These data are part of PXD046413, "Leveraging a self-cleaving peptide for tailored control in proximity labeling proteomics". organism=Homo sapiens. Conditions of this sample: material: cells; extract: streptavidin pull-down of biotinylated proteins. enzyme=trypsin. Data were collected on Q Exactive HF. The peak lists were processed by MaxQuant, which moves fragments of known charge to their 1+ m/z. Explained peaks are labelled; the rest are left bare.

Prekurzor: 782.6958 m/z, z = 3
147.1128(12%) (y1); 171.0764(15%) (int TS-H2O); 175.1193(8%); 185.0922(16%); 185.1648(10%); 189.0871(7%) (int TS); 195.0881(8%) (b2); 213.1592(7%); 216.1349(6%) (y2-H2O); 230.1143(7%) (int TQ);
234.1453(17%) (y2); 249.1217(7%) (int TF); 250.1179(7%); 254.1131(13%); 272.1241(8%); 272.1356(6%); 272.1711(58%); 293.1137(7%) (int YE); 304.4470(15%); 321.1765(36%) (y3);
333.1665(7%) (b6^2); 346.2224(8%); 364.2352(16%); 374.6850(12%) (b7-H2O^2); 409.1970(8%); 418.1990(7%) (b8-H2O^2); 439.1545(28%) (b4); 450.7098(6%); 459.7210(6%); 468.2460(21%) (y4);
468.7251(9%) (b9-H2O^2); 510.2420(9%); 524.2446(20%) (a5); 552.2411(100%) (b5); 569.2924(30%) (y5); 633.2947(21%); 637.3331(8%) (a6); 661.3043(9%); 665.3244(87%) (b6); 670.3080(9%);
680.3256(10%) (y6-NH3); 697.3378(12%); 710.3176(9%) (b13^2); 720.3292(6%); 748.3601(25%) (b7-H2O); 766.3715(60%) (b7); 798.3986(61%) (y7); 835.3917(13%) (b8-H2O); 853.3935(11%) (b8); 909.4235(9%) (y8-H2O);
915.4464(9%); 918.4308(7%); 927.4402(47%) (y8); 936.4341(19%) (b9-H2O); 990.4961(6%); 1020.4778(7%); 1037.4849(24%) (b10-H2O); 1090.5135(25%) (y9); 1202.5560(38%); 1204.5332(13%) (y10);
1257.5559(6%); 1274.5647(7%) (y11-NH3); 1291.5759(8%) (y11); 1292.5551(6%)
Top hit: HGDEIITSTTSNYETQTFSSK
Match confidence: confident, 99%
PTMs: none
Calculated monoisotopic mass: 2345.0659 Da
Precursor mass error: -0.1 ppm
Intensity explained: 70%
Backbone bonds with an ion: 16 of 20
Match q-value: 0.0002
Taxon: Homo sapiens
Neutral mass: 2345.066 Da
Order not shown by the fragments: H1-G2, D3-E4, T15-Q16